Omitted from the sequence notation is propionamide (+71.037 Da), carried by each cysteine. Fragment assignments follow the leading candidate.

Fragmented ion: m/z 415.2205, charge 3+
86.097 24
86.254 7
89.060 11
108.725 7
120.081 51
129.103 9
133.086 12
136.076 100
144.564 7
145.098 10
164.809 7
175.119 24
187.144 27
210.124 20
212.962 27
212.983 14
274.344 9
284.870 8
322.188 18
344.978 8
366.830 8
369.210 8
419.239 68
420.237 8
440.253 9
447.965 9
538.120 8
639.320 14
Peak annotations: 175.119 = y1, 322.188 = y2, 419.239 = y3, 210.124 = y3²⁺, 639.320 = y5, 369.210 = b4-H2O, 440.253 = b5-H2O, 187.144 = a2, 86.097 = imm L/I, 120.081 = imm F, 136.076 = imm Y
Candidate: TITAAFGYPFR (90%)
Formula: C60H86N14O15; Mass error: -0.0 ppm; Bonds covered: 4 of 10; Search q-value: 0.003; Protein match: Synaptophysin like 1 (SYPL1, A0A3S5ZPC1); Protein positions: 113-123; Species: Bos taurus; Residues the ladder does not order: T1-F6, G7-Y8

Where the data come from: This one is from Bos taurus. The sample: strain: German Holstein; material: kidney cortex and medulla; medium: total mixed ration, 15% crude protein. Proteins were cut into peptides with trypsin. For these measurements the instrument was Q Exactive HF.